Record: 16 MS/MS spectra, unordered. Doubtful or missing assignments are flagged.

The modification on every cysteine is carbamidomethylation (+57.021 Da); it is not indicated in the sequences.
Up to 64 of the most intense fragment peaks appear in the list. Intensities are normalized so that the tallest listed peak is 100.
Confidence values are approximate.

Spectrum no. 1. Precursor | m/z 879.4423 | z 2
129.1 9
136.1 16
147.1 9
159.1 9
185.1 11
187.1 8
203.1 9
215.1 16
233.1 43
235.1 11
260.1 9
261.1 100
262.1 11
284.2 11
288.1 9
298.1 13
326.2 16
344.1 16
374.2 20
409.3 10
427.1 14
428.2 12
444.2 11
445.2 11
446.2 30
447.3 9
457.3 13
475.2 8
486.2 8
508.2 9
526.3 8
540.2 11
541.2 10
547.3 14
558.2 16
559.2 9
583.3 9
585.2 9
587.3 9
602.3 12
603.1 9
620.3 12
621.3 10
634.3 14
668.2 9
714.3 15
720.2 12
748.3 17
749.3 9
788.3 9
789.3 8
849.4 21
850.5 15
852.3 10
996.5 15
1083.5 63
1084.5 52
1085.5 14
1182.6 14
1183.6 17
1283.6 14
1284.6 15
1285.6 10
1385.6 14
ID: MEITTVSFTNSTWLK
Est. probability: 0.99
Fragment assignments: [(129.1, "y1-H2O"), (147.1, "y1"), (159.1, "Imm-W"), (233.1, "a2"), (260.1, "y2"), (261.1, "b2"), (374.2, "b3"), (446.2, "y3"), (447.3, "y3 13C"), (457.3, "b4-H2O"), (475.2, "b4"), (547.3, "y4"), (558.2, "b5-H2O"), (634.3, "y5"), (748.3, "y6"), (749.3, "y6 13C"), (849.4, "y7"), (850.5, "y7 13C"), (996.5, "y8"), (1083.5, "y9"), (1084.5, "y9 13C"), (1182.6, "y10"), (1183.6, "a11"), (1283.6, "y11"), (1284.6, "a12")]

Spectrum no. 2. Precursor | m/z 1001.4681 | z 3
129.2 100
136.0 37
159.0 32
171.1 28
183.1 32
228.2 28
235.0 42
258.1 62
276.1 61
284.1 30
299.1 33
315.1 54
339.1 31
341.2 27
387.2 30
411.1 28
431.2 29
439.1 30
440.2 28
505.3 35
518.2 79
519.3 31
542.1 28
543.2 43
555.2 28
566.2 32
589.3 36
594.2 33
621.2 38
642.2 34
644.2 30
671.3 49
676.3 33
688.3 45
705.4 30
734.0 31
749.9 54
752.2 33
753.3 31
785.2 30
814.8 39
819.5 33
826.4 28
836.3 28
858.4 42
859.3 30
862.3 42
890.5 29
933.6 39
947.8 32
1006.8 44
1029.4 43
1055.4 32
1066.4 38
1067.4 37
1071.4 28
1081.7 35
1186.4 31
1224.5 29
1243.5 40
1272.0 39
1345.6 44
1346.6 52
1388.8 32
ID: KVAYFGTGDQIGYADNFQDAMGILEEK + a sodium ion in place of a proton (+21.982 Da) (site open)
Est. probability: 0.40
Runners-up: none of these - 0.60
Fragment assignments: [(136.0, "Imm-Y"), (228.2, "b2"), (276.1, "y2"), (299.1, "b3"), (387.2, "y3-H2O"), (518.2, "y4"), (519.3, "y4 13C"), (688.3, "y6"), (819.5, "y7"), (862.3, "b16++"), (890.5, "y8"), (1186.4, "b22++"), (1243.5, "b23++")]

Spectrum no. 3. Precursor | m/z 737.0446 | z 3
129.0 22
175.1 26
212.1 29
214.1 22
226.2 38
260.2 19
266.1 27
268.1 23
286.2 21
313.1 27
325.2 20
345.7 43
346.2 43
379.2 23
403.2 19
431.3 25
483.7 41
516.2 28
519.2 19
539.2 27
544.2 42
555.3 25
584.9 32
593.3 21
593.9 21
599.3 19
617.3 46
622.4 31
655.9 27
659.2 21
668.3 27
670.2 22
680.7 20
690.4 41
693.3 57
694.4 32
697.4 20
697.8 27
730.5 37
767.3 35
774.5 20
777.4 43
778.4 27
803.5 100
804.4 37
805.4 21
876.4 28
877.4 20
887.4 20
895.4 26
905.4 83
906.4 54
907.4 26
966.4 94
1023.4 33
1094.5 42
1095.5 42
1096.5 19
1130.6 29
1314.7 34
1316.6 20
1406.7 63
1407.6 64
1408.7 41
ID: HQMTAVVQPSPKPN[+0.9840]SGNFLR
Est. probability: 0.70
Runners-up: HQMTAVVQPSPKPNSGN[+0.9840]FLR - 0.15; none of these - 0.15
These differ only in where the modification sits.
Fragment assignments, assuming the first: [(175.1, "y1"), (266.1, "b2"), (379.2, "b3-H2O"), (668.3, "b6"), (693.3, "y6"), (694.4, "y6 13C"), (767.3, "b7"), (887.4, "y8-H2O"), (895.4, "b8"), (905.4, "y8"), (906.4, "y8 13C"), (1130.6, "y10"), (1314.7, "y12")]

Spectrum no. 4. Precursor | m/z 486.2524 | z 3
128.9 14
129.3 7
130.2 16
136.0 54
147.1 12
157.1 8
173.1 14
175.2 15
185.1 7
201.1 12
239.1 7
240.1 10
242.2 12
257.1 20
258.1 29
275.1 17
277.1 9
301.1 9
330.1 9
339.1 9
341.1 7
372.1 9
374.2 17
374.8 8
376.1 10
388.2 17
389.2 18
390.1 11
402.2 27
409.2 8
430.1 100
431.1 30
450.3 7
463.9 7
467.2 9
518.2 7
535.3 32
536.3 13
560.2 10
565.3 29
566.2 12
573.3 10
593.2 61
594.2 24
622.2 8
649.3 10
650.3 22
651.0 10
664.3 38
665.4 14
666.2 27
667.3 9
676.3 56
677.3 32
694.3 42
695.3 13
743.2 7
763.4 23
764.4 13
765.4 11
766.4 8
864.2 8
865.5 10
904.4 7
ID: RGSEYTVEFLQK
Est. probability: 0.99
Fragment assignments: [(136.0, "Imm-Y"), (147.1, "y1"), (257.1, "y2-H2O"), (258.1, "y2-NH3"), (275.1, "y2"), (301.1, "b3"), (388.2, "y3"), (402.2, "a4"), (430.1, "b4"), (431.1, "b4 13C"), (518.2, "y4-NH3"), (535.3, "y4"), (536.3, "y4 13C"), (565.3, "a5"), (593.2, "b5"), (594.2, "b5 13C"), (622.2, "y10++"), (651.0, "y11++"), (664.3, "y5"), (665.4, "y5 13C"), (676.3, "b6-H2O"), (677.3, "b6-H2O 13C"), (694.3, "b6"), (695.3, "b6 13C"), (763.4, "y6"), (764.4, "y6 13C"), (904.4, "b8-H2O")]

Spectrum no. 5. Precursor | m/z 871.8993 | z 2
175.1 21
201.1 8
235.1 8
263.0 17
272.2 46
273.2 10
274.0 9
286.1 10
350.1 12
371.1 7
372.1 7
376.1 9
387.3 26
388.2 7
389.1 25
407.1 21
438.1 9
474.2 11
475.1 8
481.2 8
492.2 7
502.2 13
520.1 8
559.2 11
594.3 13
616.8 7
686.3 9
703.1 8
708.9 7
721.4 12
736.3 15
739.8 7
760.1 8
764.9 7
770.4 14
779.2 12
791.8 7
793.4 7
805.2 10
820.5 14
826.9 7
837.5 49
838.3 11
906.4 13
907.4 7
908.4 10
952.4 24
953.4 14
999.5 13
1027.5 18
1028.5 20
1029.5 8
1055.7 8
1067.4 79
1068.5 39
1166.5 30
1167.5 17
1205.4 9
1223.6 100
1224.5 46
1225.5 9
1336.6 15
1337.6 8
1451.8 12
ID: GSM[+15.9949]DLGVN[+0.9840]DTSFDLVR
Est. probability: 0.98
Fragment assignments: [(175.1, "y1"), (387.3, "y3"), (388.2, "y3 13C"), (389.1, "b4-H2O"), (407.1, "b4"), (492.2, "a5"), (502.2, "y4"), (520.1, "b5"), (559.2, "b6-H2O"), (736.3, "y6"), (820.5, "y7-NH3"), (837.5, "y7"), (838.3, "y7 13C"), (906.4, "b9"), (907.4, "b9 13C"), (952.4, "y8"), (953.4, "y8 13C"), (1067.4, "y9"), (1068.5, "y9 13C"), (1166.5, "y10"), (1167.5, "y10 13C"), (1205.4, "y11-H2O"), (1223.6, "y11"), (1224.5, "y11 13C"), (1336.6, "y12"), (1337.6, "y12 13C"), (1451.8, "y13")]

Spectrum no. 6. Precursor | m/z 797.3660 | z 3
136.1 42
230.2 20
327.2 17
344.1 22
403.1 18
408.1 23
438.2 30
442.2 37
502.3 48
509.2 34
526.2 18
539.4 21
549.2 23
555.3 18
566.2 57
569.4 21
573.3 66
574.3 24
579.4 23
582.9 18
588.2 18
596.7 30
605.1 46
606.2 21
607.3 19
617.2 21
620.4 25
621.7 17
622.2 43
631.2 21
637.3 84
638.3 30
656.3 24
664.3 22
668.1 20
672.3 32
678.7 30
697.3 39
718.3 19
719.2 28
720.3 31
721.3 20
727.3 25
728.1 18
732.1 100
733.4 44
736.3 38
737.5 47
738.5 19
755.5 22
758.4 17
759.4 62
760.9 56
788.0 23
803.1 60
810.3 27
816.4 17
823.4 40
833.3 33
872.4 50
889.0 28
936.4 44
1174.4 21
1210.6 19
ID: YN[+0.9840]DNNPEKDTYVLSVAGTNM[+15.9949]K
Est. probability: 0.70
Runners-up: YNDNN[+0.9840]PEKDTYVLSVAGTNM[+15.9949]K - 0.15; YNDN[+0.9840]NPEKDTYVLSVAGTNM[+15.9949]K - 0.10
These differ only in where the modification sits.
Fragment assignments, assuming the first: [(136.1, "Imm-Y"), (408.1, "y3"), (509.2, "y4"), (549.2, "y5-NH3"), (566.2, "y5"), (588.2, "b10-NH3++ or b10-H2O++"), (596.7, "b10++"), (605.1, "b5-NH3"), (606.2, "b5-NH3 13C"), (622.2, "b5"), (637.3, "y6"), (638.3, "y6 13C"), (678.7, "b11++"), (718.3, "y7-H2O"), (719.2, "b6"), (728.1, "b12++"), (736.3, "y7"), (823.4, "y8"), (936.4, "y9"), (1174.4, "b10-H2O")]

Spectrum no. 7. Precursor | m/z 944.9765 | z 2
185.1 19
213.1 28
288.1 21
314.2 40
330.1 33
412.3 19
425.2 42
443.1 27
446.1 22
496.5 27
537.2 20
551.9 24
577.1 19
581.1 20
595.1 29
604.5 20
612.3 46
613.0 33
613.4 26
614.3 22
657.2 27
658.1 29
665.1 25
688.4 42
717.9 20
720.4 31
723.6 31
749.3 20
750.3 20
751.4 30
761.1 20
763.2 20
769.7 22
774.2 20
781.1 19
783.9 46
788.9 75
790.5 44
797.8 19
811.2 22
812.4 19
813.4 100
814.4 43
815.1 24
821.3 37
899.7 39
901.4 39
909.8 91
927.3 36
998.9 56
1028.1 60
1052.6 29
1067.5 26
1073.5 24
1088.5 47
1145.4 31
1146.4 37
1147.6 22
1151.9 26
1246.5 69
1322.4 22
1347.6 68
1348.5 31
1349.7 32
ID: VLTEVTTGCN[+0.9840]SNPGGIIR
Est. probability: 0.55
Runners-up: VLTEVTTGCNSN[+0.9840]PGGIIR - 0.40
These differ only in where the modification sits.
Fragment assignments, assuming the first: [(185.1, "a2"), (213.1, "b2"), (288.1, "y2"), (314.2, "b3"), (425.2, "b4-H2O"), (443.1, "b4"), (612.3, "y6"), (813.4, "y8"), (814.4, "y8 13C"), (1088.5, "y10"), (1145.4, "y11"), (1146.4, "b11-NH3"), (1147.6, "b11-NH3 13C"), (1246.5, "y12"), (1347.6, "y13"), (1348.5, "y13 13C")]

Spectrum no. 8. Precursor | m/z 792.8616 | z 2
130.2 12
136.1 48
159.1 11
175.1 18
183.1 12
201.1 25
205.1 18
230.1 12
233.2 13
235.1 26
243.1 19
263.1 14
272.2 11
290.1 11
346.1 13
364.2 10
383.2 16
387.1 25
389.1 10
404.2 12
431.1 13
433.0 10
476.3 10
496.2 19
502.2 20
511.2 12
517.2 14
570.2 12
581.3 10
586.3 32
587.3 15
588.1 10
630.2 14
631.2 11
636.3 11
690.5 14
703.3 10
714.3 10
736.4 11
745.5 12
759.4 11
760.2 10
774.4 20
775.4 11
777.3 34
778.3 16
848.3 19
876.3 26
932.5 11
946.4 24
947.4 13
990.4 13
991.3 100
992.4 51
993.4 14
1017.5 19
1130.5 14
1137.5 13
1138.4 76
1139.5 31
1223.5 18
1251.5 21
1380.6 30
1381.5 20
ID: DRN[+0.9840]DQFVDFIEVS
Est. probability: 0.98
Fragment assignments: [(205.1, "y2"), (272.2, "b2"), (387.1, "b3"), (389.1, "b6++"), (496.2, "b8++"), (502.2, "b4"), (630.2, "b5"), (759.4, "b6-H2O"), (777.3, "b6"), (778.3, "b6 13C"), (848.3, "a7"), (876.3, "b7"), (991.3, "b8"), (992.4, "b8 13C"), (1138.4, "b9"), (1139.5, "b9 13C"), (1251.5, "b10"), (1380.6, "b11"), (1381.5, "b11 13C")]

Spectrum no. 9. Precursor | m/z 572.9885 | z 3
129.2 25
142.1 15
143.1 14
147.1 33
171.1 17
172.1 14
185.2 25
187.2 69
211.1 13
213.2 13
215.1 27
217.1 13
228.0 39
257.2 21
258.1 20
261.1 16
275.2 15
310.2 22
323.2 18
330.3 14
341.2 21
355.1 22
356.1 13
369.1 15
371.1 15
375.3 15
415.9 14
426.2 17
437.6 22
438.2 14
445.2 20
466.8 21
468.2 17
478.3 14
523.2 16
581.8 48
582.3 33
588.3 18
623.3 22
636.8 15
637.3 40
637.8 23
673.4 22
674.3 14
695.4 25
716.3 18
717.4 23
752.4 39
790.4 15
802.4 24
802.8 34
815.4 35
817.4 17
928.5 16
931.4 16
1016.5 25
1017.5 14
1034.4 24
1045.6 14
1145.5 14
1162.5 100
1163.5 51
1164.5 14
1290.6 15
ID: LTIVQPEQIVEAVQK with a sodium ion in place of a proton (+21.982 Da); the site is not settled
Est. probability: 0.90
Fragment assignments: [(147.1, "y1"), (187.2, "a2"), (215.1, "b2"), (257.2, "y2-H2O"), (275.2, "y2"), (310.2, "b3-H2O"), (445.2, "y4"), (523.2, "b9++"), (581.8, "y10++"), (637.3, "b11++"), (673.4, "y6"), (695.4, "y12++"), (752.4, "y13++"), (802.8, "y14++"), (931.4, "b8"), (1162.5, "y10"), (1163.5, "y10 13C"), (1290.6, "y11")]

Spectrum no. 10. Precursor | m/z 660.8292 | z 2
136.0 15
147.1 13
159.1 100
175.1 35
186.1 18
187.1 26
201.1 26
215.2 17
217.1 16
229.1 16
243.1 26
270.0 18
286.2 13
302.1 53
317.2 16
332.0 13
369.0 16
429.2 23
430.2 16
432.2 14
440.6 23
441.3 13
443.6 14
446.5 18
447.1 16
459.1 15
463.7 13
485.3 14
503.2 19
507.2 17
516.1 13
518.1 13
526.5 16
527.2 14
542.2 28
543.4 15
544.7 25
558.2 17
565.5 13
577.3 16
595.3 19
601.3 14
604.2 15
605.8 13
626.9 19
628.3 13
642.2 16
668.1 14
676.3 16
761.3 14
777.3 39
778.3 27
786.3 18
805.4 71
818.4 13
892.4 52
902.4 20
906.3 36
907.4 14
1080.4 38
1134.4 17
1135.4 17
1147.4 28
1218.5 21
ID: SVDLETN[+0.9840]ETIAK
Est. probability: 0.95
Fragment assignments: [(147.1, "y1"), (159.1, "a2"), (187.1, "b2"), (201.1, "y2-NH3"), (302.1, "b3"), (432.2, "y4"), (516.1, "a5"), (676.3, "y6"), (777.3, "y7"), (906.3, "y8"), (907.4, "y8 13C"), (1134.4, "y10")]

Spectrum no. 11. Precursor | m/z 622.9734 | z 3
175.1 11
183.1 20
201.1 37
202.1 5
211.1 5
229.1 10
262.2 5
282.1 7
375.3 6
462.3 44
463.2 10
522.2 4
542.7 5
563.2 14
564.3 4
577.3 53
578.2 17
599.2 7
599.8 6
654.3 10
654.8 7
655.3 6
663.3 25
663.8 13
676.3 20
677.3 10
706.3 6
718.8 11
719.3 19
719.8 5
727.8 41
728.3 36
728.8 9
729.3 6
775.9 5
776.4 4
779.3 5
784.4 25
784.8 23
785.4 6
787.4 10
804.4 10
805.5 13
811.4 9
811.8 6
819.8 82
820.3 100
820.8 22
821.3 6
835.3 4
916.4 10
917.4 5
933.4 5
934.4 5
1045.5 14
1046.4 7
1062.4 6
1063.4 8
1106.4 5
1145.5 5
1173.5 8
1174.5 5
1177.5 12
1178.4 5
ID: no peptide assigned

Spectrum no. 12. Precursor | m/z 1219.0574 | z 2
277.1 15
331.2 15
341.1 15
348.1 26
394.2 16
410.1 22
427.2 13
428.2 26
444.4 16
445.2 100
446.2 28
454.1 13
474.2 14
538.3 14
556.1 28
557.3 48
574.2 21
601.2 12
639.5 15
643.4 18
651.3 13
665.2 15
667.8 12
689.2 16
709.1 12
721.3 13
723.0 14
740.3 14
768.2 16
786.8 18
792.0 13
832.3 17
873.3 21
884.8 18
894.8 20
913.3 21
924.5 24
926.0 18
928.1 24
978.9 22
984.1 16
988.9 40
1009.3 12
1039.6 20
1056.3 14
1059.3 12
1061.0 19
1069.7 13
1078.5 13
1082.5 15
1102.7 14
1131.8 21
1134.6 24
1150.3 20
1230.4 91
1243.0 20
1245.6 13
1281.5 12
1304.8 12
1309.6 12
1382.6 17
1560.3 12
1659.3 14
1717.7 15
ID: EGN[+0.9840]GLFNGEHSAFGQVAFEPNSK
Est. probability: 0.75
Runners-up: EGNGLFN[+0.9840]GEHSAFGQVAFEPNSK - 0.10; none of these - 0.15
These differ only in where the modification sits.
Fragment assignments, assuming the first: [(331.2, "y3-NH3 or a4"), (341.1, "b4-H2O"), (348.1, "y3"), (427.2, "y4-H2O"), (428.2, "y4-NH3"), (445.2, "y4"), (446.2, "y4 13C"), (454.1, "b5-H2O"), (557.3, "y5-NH3"), (574.2, "y5"), (601.2, "b6-H2O"), (721.3, "y6"), (873.3, "y8-H2O"), (1056.3, "b10")]

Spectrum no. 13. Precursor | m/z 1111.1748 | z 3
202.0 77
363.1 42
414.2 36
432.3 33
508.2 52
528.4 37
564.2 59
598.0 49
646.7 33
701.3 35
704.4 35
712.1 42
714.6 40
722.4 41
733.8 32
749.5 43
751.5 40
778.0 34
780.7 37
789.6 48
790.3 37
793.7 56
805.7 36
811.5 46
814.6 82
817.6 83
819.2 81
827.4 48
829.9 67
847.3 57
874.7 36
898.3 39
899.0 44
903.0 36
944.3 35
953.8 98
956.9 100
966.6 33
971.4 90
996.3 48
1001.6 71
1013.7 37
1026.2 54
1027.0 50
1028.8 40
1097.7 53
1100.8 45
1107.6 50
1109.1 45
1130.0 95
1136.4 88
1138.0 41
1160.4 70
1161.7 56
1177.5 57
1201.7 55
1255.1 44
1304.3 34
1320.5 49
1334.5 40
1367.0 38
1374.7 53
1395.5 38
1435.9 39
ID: SNYQAQTGQSSQDTNFTVQSPN[+0.9840]KDSVTQNR
Est. probability: 0.45
Runners-up: SNYQAQTGQSSQDTNFTVQ[+0.9840]SPNKDSVTQNR - 0.15; SNYQAQTGQSSQDTN[+0.9840]FTVQSPNKDSVTQNR - 0.05; none of these - 0.35
These differ only in where the modification sits.
Fragment assignments, assuming the first: [(202.0, "b2"), (564.2, "b5"), (704.4, "y6"), (805.7, "b15++"), (819.2, "y7"), (847.3, "y23+++"), (1177.5, "y21++"), (1320.5, "y24++"), (1374.7, "y12"), (1395.5, "b13")]

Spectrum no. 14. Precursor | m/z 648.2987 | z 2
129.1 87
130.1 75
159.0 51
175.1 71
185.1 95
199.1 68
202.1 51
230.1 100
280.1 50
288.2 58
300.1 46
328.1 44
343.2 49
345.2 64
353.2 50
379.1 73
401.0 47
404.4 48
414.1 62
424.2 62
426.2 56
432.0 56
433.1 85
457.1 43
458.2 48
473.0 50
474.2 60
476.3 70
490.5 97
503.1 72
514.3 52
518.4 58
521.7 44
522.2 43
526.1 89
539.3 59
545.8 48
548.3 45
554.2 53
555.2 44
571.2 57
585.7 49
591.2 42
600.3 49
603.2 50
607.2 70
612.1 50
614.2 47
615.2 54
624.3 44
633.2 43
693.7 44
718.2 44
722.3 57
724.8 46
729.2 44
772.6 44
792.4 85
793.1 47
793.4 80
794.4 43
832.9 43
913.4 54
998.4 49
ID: NN[+0.9840]DSAWFDVVK
Est. probability: 0.55
Runners-up: N[+0.9840]NDSAWFDVVK - 0.45
These differ only in where the modification sits.
Fragment assignments, assuming the first: [(129.1, "y1-H2O"), (159.0, "Imm-W"), (202.1, "a2"), (230.1, "b2"), (328.1, "b3-NH3"), (345.2, "y3"), (414.1, "b4-H2O"), (432.0, "b4"), (476.3, "y8++"), (503.1, "b5"), (591.2, "y10++"), (607.2, "y5"), (793.4, "y6"), (794.4, "y6 13C")]

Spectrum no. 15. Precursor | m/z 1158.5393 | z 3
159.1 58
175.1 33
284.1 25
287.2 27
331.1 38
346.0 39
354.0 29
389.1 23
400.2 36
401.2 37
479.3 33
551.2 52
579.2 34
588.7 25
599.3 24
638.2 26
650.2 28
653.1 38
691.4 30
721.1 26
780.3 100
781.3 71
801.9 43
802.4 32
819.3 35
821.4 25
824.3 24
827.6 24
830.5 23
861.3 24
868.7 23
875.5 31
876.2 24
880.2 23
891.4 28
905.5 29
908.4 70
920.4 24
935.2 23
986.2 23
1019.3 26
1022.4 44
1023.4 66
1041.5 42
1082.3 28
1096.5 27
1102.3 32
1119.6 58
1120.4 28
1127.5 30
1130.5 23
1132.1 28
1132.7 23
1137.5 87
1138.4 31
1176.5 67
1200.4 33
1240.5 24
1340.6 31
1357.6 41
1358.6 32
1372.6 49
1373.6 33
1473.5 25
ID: NTPWAHLDIAGPVWVDTENGYNN[+0.9840]QGATGYGVR
Est. probability: 0.60
Runners-up: NTPWAHLDIAGPVWVDTENGYN[+0.9840]NQGATGYGVR - 0.25; none of these - 0.15
These differ only in where the modification sits.
Fragment assignments, assuming the first: [(159.1, "Imm-W"), (175.1, "y1"), (331.1, "y3"), (354.0, "b6++"), (551.2, "y5"), (588.7, "b11++"), (780.3, "y8"), (802.4, "b7-H2O"), (891.4, "y9-NH3"), (908.4, "y9"), (1023.4, "y10"), (1119.6, "b10"), (1137.5, "y11"), (1138.4, "y11 13C"), (1176.5, "b11"), (1357.6, "y13"), (1358.6, "y13 13C"), (1372.6, "b13"), (1373.6, "b13 13C")]

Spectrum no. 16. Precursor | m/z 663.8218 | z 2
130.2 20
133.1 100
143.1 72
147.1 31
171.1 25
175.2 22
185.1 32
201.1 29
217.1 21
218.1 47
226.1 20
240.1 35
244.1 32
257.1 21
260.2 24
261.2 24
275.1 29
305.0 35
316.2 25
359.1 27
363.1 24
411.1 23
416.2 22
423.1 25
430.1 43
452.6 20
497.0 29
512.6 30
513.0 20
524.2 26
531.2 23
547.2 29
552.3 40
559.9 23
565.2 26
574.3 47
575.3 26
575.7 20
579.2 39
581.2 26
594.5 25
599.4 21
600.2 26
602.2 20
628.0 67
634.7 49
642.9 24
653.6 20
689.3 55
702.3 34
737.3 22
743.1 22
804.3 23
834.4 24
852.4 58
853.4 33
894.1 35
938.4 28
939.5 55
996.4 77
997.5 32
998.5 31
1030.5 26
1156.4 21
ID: GLCGSYN[+0.9840]TNVIK
Est. probability: 0.65
Runners-up: GLCGSYNTN[+0.9840]VIK - 0.30
These differ only in where the modification sits.
Fragment assignments, assuming the first: [(143.1, "a2"), (147.1, "y1"), (171.1, "b2"), (260.2, "y2"), (359.1, "y3"), (574.3, "y5"), (579.2, "y10++"), (689.3, "y6"), (834.4, "y7-H2O"), (852.4, "y7"), (853.4, "y7 13C"), (939.5, "y8"), (996.4, "y9"), (997.5, "y9 13C"), (1156.4, "y10")]

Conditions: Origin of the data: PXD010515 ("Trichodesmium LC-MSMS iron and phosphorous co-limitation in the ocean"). Source species: Trichodesmium erythraeum IMS101. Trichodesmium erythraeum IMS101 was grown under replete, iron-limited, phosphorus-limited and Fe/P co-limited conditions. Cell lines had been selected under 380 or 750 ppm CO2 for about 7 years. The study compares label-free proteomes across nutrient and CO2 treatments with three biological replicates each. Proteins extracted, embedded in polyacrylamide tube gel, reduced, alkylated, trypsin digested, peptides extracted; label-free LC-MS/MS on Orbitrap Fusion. Sample conditions: strain: IMS101. Enzyme used for proteolysis: trypsin. The instrument used was Orbitrap Fusion. MS2 resolution: low (0.5 m/z tolerance).